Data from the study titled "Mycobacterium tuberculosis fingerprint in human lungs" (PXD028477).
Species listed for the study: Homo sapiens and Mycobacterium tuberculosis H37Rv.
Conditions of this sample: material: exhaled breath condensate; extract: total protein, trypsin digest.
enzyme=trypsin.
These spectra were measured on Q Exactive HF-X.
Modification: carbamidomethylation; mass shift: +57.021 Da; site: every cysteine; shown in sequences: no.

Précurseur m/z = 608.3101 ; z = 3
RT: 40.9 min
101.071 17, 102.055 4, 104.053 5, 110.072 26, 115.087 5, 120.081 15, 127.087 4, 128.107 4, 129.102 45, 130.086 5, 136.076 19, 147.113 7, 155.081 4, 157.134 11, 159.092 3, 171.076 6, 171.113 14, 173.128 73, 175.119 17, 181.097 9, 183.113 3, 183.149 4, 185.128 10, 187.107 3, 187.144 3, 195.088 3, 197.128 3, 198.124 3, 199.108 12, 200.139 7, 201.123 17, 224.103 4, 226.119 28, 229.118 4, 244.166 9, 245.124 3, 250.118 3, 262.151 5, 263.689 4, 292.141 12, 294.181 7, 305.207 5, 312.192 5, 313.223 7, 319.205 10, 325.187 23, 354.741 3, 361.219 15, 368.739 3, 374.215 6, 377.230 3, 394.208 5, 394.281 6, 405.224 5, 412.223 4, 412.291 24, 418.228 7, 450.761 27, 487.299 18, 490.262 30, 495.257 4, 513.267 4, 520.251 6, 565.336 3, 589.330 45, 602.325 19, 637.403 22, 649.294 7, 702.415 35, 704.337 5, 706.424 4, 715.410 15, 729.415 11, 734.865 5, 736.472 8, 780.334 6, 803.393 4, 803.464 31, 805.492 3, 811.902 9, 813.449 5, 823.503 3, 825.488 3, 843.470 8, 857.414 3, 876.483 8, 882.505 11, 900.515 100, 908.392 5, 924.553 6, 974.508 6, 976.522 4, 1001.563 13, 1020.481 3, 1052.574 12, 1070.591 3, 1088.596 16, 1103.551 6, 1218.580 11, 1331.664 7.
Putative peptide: TVPGHLDEMQLDIQAR, 0.99
PTMs: none
Theoretical neutral mass: 1821.9043 Da
Explained intensity: 27%
Cleavages seen: 12 of 15
Neutral mass: 1821.908 Da
Peptide ends: one end was not made by the enzyme
Stretches of unproven order: T1-V2, P3-G4, Q14-A15
Fragment matches: 175.119: y1; 374.215: y3; 487.299: y4; 602.325: y5; 715.410: y6; 843.470: y7; 974.508: y8; 1103.551: y9; 1218.580: y10; 1331.664: y11; 734.865: y12(2+); 811.902: y14(2+); 201.123: b2; 803.393: y14-NH3(2+); 183.113: b2-H2O; 173.128: a2; 292.141: internal PGH; 405.224: internal PGHL; 520.251: internal PGHLD; 649.294: internal PGHLDE; 101.071: Imm-Q; 102.055: Imm-E; 104.053: Imm-M; 110.072: Imm-H